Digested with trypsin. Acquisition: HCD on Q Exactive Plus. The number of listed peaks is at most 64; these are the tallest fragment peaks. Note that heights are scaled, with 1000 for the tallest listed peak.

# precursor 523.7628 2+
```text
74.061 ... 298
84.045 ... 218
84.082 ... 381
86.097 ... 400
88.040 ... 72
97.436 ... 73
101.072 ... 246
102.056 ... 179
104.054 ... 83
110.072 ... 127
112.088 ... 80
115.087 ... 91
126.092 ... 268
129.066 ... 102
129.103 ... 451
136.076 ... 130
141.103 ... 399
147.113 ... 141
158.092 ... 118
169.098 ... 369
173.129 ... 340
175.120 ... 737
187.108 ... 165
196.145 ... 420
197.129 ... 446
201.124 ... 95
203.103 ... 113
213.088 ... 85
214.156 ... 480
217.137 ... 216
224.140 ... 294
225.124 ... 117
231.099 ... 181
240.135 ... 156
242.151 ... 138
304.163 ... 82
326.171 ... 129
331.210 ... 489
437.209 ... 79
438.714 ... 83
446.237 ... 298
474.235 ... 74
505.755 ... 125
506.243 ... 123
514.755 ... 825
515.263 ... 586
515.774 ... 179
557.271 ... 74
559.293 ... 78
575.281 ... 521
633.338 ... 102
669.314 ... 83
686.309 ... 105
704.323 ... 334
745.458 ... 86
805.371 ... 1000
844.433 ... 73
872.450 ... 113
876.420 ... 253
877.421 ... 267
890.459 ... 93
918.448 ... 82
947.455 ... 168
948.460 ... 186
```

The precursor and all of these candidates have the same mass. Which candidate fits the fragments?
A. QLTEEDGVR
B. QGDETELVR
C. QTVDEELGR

Best fit: A

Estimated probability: 0.99
Peak labels: 74.061 immonium T, 84.045 immonium E-H2O, 86.097 immonium L/I, 88.040 immonium D, 101.072 a1, 102.056 immonium E, 112.088 immonium R-NH3, 158.092 y1-NH3, 175.120 y1, 203.103 int. TE-CO, 213.088 int. TE-H2O, 214.156 a2, 224.140 b2-H2O, 225.124 b2-NH3, 231.099 int. TE, 242.151 b2, 326.171 b3-NH3, 331.210 y3, 446.237 y4, 514.755 prec-H2O^2+, 557.271 y5-H2O, 575.281 y5, 686.309 y6-H2O, 704.323 y6, 805.371 y7, 918.448 y8